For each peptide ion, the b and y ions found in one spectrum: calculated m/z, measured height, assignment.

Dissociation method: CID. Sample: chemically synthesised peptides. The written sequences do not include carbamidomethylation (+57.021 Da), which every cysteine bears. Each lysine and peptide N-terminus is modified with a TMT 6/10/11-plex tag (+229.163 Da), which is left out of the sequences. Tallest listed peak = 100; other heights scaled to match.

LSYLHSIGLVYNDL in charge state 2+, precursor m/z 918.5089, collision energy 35
343.2543	8 "b1"
361.1718	4 "y3"
430.2863	3 "b2"
522.3080	12 "b7++"
524.2351	14 "y4"
550.8187	82 "b8++"
565.7957	4 "y10++"
593.3496	36 "b3"
607.3608	89 "b9++"
622.3377	2 "y11++"
623.3035	7 "y5"
656.8950	100 "b10++"
703.8694	6 "y12++"
706.4337	27 "b4"
736.3876	7 "y6"
738.4266	49 "b11++"
747.3854	24 "y13++"
793.4091	9 "y7"
795.4481	51 "b12++"
843.4926	36 "b5"
852.9615	22 "b13++"
906.4931	4 "y8"
930.5247	14 "b6"
993.5251	6 "y9"
1043.6086	30 "b7"
1100.6301	13 "b8"
1130.5841	5 "y10"
1213.7142	27 "b9"
1243.6681	4 "y11"
1312.7826	23 "b10"
1493.7634	3 "y13"
1589.8889	1 "b12"

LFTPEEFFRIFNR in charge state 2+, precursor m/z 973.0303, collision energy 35
343.2543	26 "b1"
436.2303	6 "y3"
490.3227	45 "b2"
549.3143	14 "y4"
564.8011	8 "y8++"
591.3704	57 "b3"
629.3224	2 "y9++"
677.8488	12 "y10++"
688.4232	5 "b4"
698.8768	12 "b9++"
705.4155	3 "y5"
728.3726	17 "y11++"
755.4188	9 "b10++"
801.9068	17 "y12++"
817.4657	62 "b5"
828.9530	15 "b11++"
852.4839	11 "y6"
885.9745	100 "b12++"
946.5083	65 "b6"
999.5523	25 "y7"
1093.5768	14 "b7"
1128.5948	38 "y8"
1240.6451	8 "b8"
1257.6375	5 "y9"
1354.6902	35 "y10"
1396.7462	20 "b9"
1455.7379	14 "y11"
1509.8303	5 "b10"
1602.8064	11 "y12"
1656.8987	5 "b11"
1770.9417	42 "b12"

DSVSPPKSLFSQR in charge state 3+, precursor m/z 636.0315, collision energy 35
269.1426	2 "y4++"
303.1775	3 "y2"
345.1971	32 "b1"
390.2096	8 "y3"
432.2292	20 "b2"
531.2976	29 "b3"
537.2780	9 "y4"
547.8296	3 "y7++"
585.3502	37 "b7++"
596.3560	10 "y8++"
618.3297	66 "b4"
628.8661	14 "b8++"
644.8824	79 "y9++"
650.3621	5 "y5"
685.4082	47 "b9++"
688.3984	46 "y10++"
715.3824	2 "b5"
737.3940	28 "y6"
758.9424	41 "b10++"
781.4486	100 "y12++"
802.4584	26 "b11++"
812.4351	2 "b6"
866.4877	76 "b12++"
1094.6520	2 "y7"
1191.7047	4 "y8"
1288.7574	5 "y9"
1375.7896	2 "y10"

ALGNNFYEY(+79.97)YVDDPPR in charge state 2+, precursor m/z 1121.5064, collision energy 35
369.2245	64 "y3"
414.2914	3 "b2"
471.3128	2 "b3"
484.2514	5 "y4"
585.3558	4 "b4"
599.2784	2 "y5"
698.3468	2 "y6"
699.3987	5 "b5"
846.4671	9 "b6"
861.4101	3 "y7"
914.8643	2 "y14++"
971.4064	2 "y15++"
1009.5305	6 "b7"
1104.4398	7 "y8"
1138.5730	6 "b8"
1233.4824	2 "y9"
1381.6027	5 "b9"
1396.5457	7 "y10"
1543.6141	3 "y11"
1544.6660	4 "b10"
1643.7345	6 "b11"
1657.6570	2 "y12"
1758.7614	22 "b12"
1771.7000	1 "y13"
1828.7214	4 "y14"
1873.7883	100 "b13"
1941.8055	2 "y15"

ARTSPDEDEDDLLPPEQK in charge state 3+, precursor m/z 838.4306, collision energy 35
365.7185	5 "y4++"
376.2757	4 "y1"
414.2448	67 "y5++"
429.2375	14 "b6++"
470.7869	2 "y6++"
493.7589	4 "b7++"
504.3343	6 "y2"
551.2723	18 "b8++"
615.7936	5 "b9++"
633.3769	6 "y3"
645.3881	1 "b4"
673.3071	16 "b10++"
730.4297	92 "y4"
787.3626	100 "b12++"
827.4824	72 "y5"
828.9119	29 "y12++"
843.9047	2 "b13++"
857.4678	4 "b6"
892.4310	11 "b14++"
940.5665	5 "y6"
1005.4787	3 "b16++"
1053.6505	5 "y7"
1069.5079	2 "b17++"
1101.5374	1 "b8"
1168.6775	4 "y8"
1412.7471	1 "y10"
1460.6339	2 "b11"
1573.7179	3 "b12"
1686.8020	17 "b13"